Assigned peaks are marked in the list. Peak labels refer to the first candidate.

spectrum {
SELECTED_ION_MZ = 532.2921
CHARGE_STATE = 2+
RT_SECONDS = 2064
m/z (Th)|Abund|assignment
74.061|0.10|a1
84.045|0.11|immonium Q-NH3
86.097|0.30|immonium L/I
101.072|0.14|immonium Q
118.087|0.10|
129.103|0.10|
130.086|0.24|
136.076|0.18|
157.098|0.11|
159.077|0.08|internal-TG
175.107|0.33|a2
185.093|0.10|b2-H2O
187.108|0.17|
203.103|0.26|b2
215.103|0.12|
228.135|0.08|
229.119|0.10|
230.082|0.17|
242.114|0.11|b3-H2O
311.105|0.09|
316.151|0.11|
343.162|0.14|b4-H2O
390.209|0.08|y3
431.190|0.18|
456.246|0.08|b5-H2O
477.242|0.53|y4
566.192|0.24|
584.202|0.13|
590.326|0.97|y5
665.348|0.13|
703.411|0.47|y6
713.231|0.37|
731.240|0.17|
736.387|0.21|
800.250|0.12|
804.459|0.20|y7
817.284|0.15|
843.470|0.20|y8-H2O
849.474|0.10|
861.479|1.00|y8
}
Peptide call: TTGTIISSQR [99%]
Modifications: none
Elemental formula: C43H78N14O17
Theoretical neutral mass: 1062.5669 Da
Share of listed intensity explained: 61%
Bonds covered: 6 of 9
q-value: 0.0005
Protein: Epoxide hydrolase 1 (EPHX1, P07099)

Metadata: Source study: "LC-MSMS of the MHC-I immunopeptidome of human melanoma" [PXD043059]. The sample comes from Homo sapiens. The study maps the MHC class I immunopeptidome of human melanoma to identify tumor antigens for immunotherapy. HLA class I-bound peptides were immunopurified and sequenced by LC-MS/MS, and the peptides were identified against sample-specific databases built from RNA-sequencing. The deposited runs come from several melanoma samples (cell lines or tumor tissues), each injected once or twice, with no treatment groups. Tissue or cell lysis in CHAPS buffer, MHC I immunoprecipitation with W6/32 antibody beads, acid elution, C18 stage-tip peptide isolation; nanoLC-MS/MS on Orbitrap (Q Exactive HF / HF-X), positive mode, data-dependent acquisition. Sample details: extract: MHC class I immunoprecipitated peptides. Protease digestion: not performed.